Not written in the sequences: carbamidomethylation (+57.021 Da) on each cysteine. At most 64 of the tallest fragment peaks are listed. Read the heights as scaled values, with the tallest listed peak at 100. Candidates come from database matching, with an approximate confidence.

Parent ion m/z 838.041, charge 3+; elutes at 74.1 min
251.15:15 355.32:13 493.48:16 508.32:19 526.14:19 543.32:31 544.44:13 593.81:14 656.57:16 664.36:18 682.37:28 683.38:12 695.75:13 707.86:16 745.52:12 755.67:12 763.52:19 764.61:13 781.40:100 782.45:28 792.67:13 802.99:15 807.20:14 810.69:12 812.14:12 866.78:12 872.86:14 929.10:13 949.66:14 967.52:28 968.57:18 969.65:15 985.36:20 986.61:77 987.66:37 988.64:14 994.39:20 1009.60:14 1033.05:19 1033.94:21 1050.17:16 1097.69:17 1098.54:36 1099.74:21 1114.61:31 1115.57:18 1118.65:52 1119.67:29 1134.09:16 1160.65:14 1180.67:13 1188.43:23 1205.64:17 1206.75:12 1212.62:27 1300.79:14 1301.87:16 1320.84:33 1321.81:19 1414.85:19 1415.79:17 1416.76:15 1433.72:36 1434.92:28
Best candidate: HGTDDGVVWMNWQGSWYSMKK - confident, 99%
Chemical formula: C113H158N30O32S2; Share of listed intensity explained: 48%; Bond coverage: 11 of 20; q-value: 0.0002; Measured neutral mass: 2511.101 Da; Stretches of unproven order: G2-D5, G6-V7, G14-W16, S18-K21
Assigned peaks: b8 at 781.40 | y8 at 986.61 | y8 iso1 at 987.66 | b10 at 1098.54 | y9 at 1114.61 | b8 iso1 at 782.45 | b7 at 682.37 | b9 at 967.52 | b11 at 1212.62 | y20^2 at 1188.43 | y16^2 at 994.39 | y11 at 1414.85 | b5 at 526.14 | b5-18 at 508.32 | y9 iso1 at 1115.57 | b7-18 at 664.36 | y11 iso1 at 1415.79 | y5 at 656.57 | y11^2 at 707.86 | y4 at 493.48 | y10 at 1300.79 | b16^2 at 929.10 | b14^2 or y20^3 at 792.67 | y13^2 at 866.78 | b7 iso1 at 683.38

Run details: Source organism: Ovis aries. Experimental condition: strain: Ile-de-France; material: granulosa cells from preovulatory follicles; fraction: gel band 1. Enzymatic digestion was performed using trypsin. Recorded on LTQ Orbitrap Velos. The fragment scans are low resolution (about ±0.5 m/z).